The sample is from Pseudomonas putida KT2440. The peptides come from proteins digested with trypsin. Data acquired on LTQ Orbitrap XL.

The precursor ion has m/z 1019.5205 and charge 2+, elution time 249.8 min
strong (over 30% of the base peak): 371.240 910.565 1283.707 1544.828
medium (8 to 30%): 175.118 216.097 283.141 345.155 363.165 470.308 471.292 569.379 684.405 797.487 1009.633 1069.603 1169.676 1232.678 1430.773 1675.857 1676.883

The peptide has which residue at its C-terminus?
Arginine, R.

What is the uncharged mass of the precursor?
2037.026 Da [(m/z − 1.00728) × 2].

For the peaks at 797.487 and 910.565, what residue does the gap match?
The observed gap, 113.078, agrees with the residue mass of leucine or isoleucine (L/I), 113.084.

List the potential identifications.
NTFMNFNC(+57.02)VILDVVPVR
Confidence: 99%

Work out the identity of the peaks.
175.118 -> y1; 216.097 -> b2; 345.155 -> b3-H2O; 363.165 -> b3; 371.240 -> y3; 470.308 -> y4; 569.379 -> y5; 684.405 -> y6; 797.487 -> y7; 910.565 -> y8; 1009.633 -> y9; 1169.676 -> y10; 1283.707 -> y11; 1430.773 -> y12; 1544.828 -> y13; 1675.857 -> y14

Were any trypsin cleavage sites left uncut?
No, none.

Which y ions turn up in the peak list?
y1, y3, y4, y5, y6, y7, y8, y9, y10, y11, y12, y13 and y14.

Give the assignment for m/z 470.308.
m/z 470.308 represents y4, namely the last 4 residues (VPVR), charge 1+.